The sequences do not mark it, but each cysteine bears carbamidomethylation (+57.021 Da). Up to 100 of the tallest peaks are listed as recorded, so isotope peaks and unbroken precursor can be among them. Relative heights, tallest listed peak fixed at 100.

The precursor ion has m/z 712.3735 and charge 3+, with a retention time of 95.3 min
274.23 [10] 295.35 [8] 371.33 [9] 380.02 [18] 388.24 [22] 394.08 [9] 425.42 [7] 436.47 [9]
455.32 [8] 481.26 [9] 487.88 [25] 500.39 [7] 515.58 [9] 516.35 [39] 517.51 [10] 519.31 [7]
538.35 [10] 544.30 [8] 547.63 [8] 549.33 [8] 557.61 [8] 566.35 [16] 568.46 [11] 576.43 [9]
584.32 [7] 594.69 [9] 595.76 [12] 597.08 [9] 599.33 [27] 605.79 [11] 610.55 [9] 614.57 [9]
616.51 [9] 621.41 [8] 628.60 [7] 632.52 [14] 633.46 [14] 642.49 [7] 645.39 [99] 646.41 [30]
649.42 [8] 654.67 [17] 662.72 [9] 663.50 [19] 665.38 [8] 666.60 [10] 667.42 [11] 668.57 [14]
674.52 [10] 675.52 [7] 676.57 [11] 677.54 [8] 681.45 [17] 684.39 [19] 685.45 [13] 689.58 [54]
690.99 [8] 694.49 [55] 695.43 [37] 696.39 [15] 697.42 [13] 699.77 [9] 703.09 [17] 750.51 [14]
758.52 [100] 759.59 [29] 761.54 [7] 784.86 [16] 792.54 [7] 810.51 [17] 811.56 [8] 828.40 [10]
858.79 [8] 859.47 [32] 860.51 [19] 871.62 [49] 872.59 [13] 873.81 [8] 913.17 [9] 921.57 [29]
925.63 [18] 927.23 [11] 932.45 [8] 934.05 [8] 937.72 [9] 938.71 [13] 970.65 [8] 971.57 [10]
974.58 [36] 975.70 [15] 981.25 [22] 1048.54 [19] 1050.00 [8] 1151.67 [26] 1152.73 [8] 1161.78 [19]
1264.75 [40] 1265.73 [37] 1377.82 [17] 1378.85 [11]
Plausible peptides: {"FFVSSIEDPELILEQNVR": "99%"}
Molecular formula: C97H151N23O31; Theoretical neutral mass: 2134.0946 Da; Mass error: +1.9 ppm; Intensity explained: 48%; Backbone bonds with an ion: 15 of 17; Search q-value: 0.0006; Protein match: PspA/IM30 family protein (MXAN_5703, Q1D0I2); Residues: 15-32; Protein's organism: Myxococcus xanthus; Neutral mass: 2134.099 Da; Order not fixed by the main ion series: V3-S4
Annotation: 274.23 = y2, 295.35 = b2, 371.33 = y3-NH3, 380.02 = y6(2+), 388.24 = y3, 436.47 = y7(2+), 481.26 = b4, 516.35 = y4, 517.51 = y4 13C, 557.61 = y9(2+), 568.46 = b5, 576.43 = b10(2+), 645.39 = y5, 646.41 = y5 13C, 663.50 = y11(2+) or b6-H2O, 681.45 = b6, 689.58 = b12(2+), 758.52 = y6, 759.59 = y6 13C, 784.86 = y13(2+), 792.54 = b7-H2O, 810.51 = b7, 811.56 = b7 13C, 871.62 = y7, 872.59 = y7 13C, 925.63 = b8, 981.25 = b17(2+), 1151.67 = b10, 1152.73 = b10 13C, 1264.75 = b11, 1265.73 = b11 13C, 1377.82 = b12, 1378.85 = b12 13C

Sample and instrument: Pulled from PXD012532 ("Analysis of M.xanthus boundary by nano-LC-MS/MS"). Organism: Myxococcus xanthus DK 1622. Proteomics of Myxococcus xanthus colony boundaries formed between wild-type DK1622 and the incompatible immunity mutant ΔMXAN_0049 on agar plates. Cells from the boundary zone are compared with cells from non-boundary interaction zones (DK1622 against DK1622 and ΔMXAN_0049 against ΔMXAN_0049), with three biological replicates each. Colony cells at interaction zone scraped from CTT agar, sonicated in PBS, reduced/alkylated, filter desalted, trypsin in-solution digest, ZipTip C18; nano-LC C18 (Reprosil) 120 min gradient, LTQ Orbitrap Velos Pro, DDA top10 CID. The sample: strain: DK1622; material: colony cells from interaction zone; medium: CTT agar (1.5%); pairing: wild type with wild type (non-boundary); genotype: wild type. Proteolysis was carried out with trypsin. Fragmentation was carried out by CID, with LTQ Orbitrap Velos as the instrument. Fragment m/z values are accurate only to about 0.5.